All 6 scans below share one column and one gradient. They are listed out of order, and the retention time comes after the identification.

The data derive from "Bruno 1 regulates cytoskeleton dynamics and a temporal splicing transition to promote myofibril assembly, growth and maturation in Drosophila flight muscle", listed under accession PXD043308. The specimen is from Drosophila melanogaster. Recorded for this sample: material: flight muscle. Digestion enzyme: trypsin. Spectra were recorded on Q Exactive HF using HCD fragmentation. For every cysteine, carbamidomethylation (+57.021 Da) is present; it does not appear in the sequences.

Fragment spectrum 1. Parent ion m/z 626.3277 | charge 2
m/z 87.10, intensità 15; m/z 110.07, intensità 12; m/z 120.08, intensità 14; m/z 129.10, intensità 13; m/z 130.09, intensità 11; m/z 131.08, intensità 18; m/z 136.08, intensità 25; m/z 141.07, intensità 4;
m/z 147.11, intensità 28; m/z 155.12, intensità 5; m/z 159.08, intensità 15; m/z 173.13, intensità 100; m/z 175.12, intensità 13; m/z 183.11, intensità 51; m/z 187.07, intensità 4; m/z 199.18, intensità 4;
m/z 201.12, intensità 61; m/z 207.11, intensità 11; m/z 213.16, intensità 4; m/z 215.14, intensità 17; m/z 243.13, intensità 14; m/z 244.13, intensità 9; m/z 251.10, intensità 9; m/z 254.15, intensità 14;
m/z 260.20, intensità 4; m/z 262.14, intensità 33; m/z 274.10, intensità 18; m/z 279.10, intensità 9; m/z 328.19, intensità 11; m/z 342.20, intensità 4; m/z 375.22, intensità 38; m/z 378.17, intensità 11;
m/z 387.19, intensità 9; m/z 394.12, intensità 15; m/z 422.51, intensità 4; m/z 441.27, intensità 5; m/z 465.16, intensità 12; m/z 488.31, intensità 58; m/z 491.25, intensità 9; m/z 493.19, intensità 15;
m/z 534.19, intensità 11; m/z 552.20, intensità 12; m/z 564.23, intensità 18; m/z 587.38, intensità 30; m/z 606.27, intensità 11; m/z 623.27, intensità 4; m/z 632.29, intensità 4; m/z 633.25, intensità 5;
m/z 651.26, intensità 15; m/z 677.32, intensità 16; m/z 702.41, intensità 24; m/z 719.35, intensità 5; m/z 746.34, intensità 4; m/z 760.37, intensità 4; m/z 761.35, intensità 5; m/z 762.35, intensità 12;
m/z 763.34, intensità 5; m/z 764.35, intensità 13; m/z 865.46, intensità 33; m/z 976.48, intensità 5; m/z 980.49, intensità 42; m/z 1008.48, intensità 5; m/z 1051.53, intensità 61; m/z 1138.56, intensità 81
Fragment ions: 147.11 (y1), 262.14 (y2), 375.22 (y3), 488.31 (y4), 587.38 (y5), 702.41 (y6), 865.46 (y7), 980.49 (y8), 1051.53 (y9), 1138.56 (y10), 201.12 (b2), 387.19 (b4), 764.35 (b7), 129.10 (y1-H2O), 130.09 (y1-NH3), 244.13 (y2-H2O), 183.11 (b2-H2O), 254.15 (b3-H2O), 746.34 (b7-H2O), 173.13 (a2), 131.08 (int. SA-CO), 141.07 (int. SA-H2O), 159.08 (int. SA), 187.07 (int. AD), 213.16 (int. VL), 251.10 (int. DY-CO), 274.10 (int. SAD), 279.10 (int. DY), 328.19 (int. DVL), 342.20 (int. LLD), 378.17 (int. YDV), 394.12 (int. DYD), 441.27 (int. DVLL), 465.16 (int. ADYD), 491.25 (int. YDVL), 493.19 (int. DYDV), 136.08 (imm(Y))
Assignment: ISADYDVLLDK 99%
RT: 57.6 min

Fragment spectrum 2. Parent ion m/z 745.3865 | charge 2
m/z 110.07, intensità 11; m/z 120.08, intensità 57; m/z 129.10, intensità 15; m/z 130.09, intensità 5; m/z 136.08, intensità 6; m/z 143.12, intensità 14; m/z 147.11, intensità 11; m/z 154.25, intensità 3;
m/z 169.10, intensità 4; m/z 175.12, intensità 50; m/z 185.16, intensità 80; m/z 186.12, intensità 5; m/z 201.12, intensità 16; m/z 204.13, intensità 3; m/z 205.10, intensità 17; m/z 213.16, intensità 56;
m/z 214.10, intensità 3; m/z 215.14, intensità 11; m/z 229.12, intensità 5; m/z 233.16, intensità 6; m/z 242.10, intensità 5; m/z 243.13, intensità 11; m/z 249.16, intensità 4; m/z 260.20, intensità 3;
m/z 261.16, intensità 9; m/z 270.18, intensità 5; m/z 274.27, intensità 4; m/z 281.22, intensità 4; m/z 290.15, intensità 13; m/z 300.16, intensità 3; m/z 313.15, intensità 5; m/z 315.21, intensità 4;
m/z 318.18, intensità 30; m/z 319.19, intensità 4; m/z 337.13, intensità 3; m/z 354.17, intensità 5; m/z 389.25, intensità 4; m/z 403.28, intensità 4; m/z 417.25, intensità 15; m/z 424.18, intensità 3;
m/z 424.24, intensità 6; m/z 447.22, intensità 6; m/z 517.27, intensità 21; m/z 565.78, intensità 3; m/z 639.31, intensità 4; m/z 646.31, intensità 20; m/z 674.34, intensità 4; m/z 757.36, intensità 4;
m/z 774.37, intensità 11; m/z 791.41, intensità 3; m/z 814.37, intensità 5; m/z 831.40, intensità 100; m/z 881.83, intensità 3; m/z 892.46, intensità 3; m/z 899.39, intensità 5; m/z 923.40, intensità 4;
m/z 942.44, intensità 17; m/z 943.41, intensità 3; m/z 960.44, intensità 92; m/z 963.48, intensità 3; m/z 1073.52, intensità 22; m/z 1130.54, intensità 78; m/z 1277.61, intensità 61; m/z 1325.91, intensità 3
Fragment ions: 175.12 (y1), 290.15 (y2), 517.27 (y4), 646.31 (y5), 774.37 (y6), 831.40 (y7), 960.44 (y8), 1073.52 (y9), 1130.54 (y10), 565.78 (y10²⁺), 1277.61 (y11), 639.31 (y11²⁺), 213.16 (b2), 417.25 (b4), 814.37 (y7-NH3), 942.44 (y8-H2O), 943.41 (y8-NH3), 185.16 (a2), 201.12 (int. ID-CO), 205.10 (int. FG), 215.14 (int. LE-CO), 229.12 (int. ID), 233.16 (int. LF-CO), 243.13 (int. LE), 261.16 (int. LF), 300.16 (int. GLE), 318.18 (int. LFG), 120.08 (imm(F))
Assignment: VLFGLEGQENIDR 99%
RT: 58.1 min

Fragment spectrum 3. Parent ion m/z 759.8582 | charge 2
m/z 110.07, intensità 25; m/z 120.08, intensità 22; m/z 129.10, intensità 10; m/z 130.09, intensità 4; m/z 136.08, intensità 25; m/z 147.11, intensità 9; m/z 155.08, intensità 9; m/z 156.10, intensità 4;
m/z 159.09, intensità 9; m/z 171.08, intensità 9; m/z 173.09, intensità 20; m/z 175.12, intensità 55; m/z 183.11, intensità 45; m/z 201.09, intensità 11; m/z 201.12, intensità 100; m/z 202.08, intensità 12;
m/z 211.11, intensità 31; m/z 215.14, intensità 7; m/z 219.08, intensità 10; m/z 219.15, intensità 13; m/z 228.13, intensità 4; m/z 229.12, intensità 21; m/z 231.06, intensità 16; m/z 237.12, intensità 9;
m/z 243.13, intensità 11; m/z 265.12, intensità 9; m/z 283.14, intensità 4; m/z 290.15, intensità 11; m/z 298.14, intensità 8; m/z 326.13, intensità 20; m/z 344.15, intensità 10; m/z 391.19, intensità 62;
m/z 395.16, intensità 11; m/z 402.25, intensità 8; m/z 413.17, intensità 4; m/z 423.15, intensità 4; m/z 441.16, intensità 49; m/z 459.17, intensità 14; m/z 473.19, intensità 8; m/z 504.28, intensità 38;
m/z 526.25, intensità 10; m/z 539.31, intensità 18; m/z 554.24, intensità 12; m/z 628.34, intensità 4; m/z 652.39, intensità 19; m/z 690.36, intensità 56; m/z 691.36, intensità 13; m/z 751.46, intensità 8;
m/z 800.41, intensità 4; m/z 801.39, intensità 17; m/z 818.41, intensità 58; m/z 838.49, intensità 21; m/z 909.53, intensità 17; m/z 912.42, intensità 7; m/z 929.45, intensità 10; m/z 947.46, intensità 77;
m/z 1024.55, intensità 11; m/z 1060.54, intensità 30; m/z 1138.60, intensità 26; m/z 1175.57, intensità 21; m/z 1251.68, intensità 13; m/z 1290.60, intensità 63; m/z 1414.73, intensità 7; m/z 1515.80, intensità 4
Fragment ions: 175.12 (y1), 290.15 (y2), 391.19 (y3), 504.28 (y4), 690.36 (y5), 818.41 (y6), 947.46 (y7), 1060.54 (y8), 1175.57 (y9), 1290.60 (y10), 229.12 (b2), 344.15 (b3), 459.17 (b4), 800.41 (y6-H2O), 801.39 (y6-NH3), 929.45 (y7-H2O), 211.11 (b2-H2O), 326.13 (b3-H2O), 441.16 (b4-H2O), 554.24 (b5-H2O), 201.12 (a2), 215.14 (int. IT), 231.06 (int. DD), 243.13 (int. LE), 473.19 (int. DDLE), 159.09 (imm(W))
Assignment: EVDDLEQWITDR 99%
RT: 67.6 min

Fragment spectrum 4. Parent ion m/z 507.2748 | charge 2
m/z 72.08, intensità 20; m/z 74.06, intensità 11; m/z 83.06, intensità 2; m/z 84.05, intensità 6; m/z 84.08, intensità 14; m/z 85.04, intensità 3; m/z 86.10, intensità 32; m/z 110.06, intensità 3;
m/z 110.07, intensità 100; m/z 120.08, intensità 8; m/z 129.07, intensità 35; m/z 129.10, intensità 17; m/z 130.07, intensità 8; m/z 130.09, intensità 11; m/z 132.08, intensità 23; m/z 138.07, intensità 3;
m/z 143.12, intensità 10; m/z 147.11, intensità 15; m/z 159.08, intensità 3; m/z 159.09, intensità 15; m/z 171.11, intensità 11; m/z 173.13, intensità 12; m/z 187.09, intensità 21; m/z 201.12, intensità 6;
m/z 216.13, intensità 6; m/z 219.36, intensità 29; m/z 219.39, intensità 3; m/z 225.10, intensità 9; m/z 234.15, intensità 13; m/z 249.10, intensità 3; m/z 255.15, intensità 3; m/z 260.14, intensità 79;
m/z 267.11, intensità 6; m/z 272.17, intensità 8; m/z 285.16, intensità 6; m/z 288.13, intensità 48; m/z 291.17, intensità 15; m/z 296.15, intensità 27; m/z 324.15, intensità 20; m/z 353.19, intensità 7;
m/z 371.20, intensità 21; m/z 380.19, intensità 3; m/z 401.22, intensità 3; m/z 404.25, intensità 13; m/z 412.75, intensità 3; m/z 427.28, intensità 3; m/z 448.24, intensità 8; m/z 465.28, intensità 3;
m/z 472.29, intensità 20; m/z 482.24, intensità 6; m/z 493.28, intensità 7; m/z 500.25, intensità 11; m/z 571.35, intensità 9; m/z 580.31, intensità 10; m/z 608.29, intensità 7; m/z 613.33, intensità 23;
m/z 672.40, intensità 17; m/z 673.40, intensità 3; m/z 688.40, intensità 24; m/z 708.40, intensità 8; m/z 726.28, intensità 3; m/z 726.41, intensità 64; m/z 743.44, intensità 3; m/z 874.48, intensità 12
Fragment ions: 147.11 (y1), 234.15 (y2), 371.20 (y3), 500.25 (y4), 613.33 (y5), 726.41 (y6), 288.13 (b2), 401.22 (b3), 129.10 (y1-H2O), 130.09 (y1-NH3), 216.13 (y2-H2O), 353.19 (y3-H2O), 482.24 (y4-H2O), 708.40 (y6-H2O), 448.24 (y7-NH3²⁺), 74.06 (a1), 260.14 (a2), 225.10 (int. HS), 249.10 (int. EH-H2O), 267.11 (int. EH), 380.19 (int. LEH), 493.28 (int. LLEH), 84.05 (imm(E-H2O)), 84.08 (imm(K-NH3)), 86.10 (imm(L/I)), 110.07 (imm(H)), 159.09 (imm(W))
Assignment: TWLLEHSK 99%
RT: 43.1 min

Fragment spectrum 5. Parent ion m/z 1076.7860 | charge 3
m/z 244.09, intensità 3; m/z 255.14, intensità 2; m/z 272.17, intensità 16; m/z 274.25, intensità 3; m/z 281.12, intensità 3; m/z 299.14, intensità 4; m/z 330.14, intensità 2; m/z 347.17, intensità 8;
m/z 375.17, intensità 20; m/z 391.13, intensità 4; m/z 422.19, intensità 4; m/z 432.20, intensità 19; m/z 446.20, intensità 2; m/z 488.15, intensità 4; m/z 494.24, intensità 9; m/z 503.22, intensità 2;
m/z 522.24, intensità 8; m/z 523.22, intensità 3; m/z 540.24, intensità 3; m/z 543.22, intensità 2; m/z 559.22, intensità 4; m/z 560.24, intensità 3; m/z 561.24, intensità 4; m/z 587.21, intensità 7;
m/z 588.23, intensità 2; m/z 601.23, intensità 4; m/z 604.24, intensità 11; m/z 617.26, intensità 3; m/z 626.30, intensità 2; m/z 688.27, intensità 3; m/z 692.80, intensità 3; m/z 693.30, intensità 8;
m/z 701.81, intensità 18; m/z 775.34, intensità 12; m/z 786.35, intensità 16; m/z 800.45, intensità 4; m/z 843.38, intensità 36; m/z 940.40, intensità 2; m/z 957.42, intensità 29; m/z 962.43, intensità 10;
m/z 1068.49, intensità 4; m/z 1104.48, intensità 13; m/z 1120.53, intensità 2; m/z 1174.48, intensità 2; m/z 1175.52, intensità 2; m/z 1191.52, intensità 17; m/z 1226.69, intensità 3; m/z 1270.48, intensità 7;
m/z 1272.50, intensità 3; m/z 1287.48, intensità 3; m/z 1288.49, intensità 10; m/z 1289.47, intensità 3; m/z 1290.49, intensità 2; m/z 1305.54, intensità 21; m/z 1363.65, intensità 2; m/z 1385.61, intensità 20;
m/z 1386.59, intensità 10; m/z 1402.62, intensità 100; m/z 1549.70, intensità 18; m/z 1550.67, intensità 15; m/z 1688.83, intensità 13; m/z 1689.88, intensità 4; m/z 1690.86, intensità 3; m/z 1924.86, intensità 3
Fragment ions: 272.17 (y2), 432.20 (y3), 561.24 (y4), 281.12 (y4²⁺), 786.35 (y6), 843.38 (y7), 422.19 (y7²⁺), 957.42 (y8), 1104.48 (y9), 1191.52 (y10), 1402.62 (y12), 701.81 (y12²⁺), 775.34 (y13²⁺), 962.43 (y16²⁺), 244.09 (b3), 391.13 (b4), 604.24 (b6), 255.14 (y2-NH3), 940.40 (y8-NH3), 693.30 (y12-NH3²⁺), 488.15 (b5-NH3), 540.24 (b6-CH4SO), 587.21 (b6-NH3), 688.27 (b7-NH3), 1287.48 (b13-H2O), 299.14 (int. PNS), 375.17 (int. PNY), 446.20 (int. APNY), 522.24 (int. PNYF), 560.24 (int. PNSFN)
Assignment: DGAM[Oxidation]NVTDNQDGAPNYFPNSFNGPQECPR 99%
RT: 58.4 min

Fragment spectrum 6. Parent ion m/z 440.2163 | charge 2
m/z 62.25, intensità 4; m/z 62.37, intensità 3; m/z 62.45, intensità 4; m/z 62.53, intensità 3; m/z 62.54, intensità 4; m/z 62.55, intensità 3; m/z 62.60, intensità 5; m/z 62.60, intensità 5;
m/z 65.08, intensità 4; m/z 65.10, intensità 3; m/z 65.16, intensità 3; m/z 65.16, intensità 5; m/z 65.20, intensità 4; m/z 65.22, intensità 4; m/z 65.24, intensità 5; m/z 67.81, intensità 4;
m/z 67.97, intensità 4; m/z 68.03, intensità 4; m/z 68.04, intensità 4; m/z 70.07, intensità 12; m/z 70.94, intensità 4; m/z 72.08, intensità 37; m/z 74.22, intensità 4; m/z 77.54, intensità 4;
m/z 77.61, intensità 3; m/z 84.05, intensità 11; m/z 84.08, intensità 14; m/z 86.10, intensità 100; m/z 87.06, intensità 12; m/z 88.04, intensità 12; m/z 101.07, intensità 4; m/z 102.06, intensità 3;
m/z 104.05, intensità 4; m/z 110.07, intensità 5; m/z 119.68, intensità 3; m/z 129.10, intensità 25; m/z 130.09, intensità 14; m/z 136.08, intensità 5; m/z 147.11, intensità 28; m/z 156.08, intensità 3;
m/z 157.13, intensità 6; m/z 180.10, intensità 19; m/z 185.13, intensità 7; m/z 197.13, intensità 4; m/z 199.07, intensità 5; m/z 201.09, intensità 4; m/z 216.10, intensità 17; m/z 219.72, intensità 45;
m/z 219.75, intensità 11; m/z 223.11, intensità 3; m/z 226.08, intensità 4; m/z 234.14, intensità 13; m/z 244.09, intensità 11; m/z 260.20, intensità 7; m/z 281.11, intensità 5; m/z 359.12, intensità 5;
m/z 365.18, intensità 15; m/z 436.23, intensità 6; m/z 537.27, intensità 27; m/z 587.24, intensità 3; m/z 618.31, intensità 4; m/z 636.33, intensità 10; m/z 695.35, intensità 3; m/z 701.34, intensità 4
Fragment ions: 147.11 (y1), 234.14 (y2), 365.18 (y3), 436.23 (y4), 537.27 (y5), 636.33 (y6), 244.09 (b2), 129.10 (y1-H2O), 130.09 (y1-NH3), 226.08 (b2-H2O), 87.06 (a1), 216.10 (a2), 72.08 (imm(V)), 84.05 (imm(E-H2O)), 84.08 (imm(K-NH3)), 102.06 (imm(E)), 104.05 (imm(M))
Assignment: NEVTAMSK 99%
RT: 27.1 min